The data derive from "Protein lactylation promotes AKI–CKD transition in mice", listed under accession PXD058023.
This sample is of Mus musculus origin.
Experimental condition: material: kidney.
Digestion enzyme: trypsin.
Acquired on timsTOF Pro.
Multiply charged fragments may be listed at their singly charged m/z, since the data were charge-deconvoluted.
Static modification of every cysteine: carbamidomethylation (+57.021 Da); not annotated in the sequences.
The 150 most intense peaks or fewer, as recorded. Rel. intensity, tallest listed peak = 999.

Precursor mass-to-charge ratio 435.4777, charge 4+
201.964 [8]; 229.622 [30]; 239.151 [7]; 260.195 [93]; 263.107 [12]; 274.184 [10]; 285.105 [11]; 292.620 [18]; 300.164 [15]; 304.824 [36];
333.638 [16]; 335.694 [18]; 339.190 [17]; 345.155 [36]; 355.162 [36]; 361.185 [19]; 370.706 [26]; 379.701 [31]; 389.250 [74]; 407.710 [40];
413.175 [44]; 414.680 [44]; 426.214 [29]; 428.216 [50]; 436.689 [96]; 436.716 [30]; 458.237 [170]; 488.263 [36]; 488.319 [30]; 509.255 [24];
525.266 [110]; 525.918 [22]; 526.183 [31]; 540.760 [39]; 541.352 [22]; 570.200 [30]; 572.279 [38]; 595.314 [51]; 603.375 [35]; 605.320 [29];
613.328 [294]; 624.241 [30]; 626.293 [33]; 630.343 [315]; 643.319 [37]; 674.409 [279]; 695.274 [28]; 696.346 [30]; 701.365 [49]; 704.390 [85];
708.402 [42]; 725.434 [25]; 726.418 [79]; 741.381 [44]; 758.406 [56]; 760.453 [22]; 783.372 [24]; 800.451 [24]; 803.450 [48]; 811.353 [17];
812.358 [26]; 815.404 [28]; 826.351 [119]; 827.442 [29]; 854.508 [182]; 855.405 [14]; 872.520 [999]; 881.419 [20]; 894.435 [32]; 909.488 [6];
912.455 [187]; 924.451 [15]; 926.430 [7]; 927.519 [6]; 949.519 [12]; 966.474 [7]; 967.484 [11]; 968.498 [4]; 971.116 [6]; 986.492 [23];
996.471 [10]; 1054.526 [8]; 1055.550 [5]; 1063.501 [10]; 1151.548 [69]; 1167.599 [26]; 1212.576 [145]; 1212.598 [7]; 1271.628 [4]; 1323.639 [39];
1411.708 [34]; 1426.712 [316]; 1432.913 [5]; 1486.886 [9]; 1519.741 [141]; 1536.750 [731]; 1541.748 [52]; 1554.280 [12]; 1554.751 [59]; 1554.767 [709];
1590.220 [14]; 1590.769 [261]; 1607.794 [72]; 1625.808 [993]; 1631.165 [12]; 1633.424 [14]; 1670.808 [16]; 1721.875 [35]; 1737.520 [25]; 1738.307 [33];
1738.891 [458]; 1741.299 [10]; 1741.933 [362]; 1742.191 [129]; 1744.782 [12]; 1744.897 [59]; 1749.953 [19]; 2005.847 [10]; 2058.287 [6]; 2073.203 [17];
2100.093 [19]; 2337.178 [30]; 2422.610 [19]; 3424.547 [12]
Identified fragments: y4^2+ at 229.622, y8^3+ at 304.824, y3 at 361.185, y4 at 458.237, y9^2+ at 525.266, y5 at 572.279, internal-QK[+86.0368]YH at 643.319, y7 at 815.404, b6 at 827.442, y8 at 912.455, y10 at 1212.576, y11 at 1426.712, y12-H2O at 1536.750, y12 at 1554.767, y13-H2O at 1607.794, y13 at 1625.808, p at 1738.891
Candidates:
1. LAQK[+86.0368]YHPDKNPEGR [90%]
PTMs: hydroxyisobutyrylation on K4 | Chemical formula: C76H119N23O24 | Share of listed intensity explained: 42% | Backbone bonds with an ion: 10 of 13 | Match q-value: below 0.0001 | Source protein: DnaJ heat shock protein family (Hsp40) member C13 (Dnajc13, D4AFX7) | Residues: 1332-1345 | Precursor neutral mass: 1737.882 Da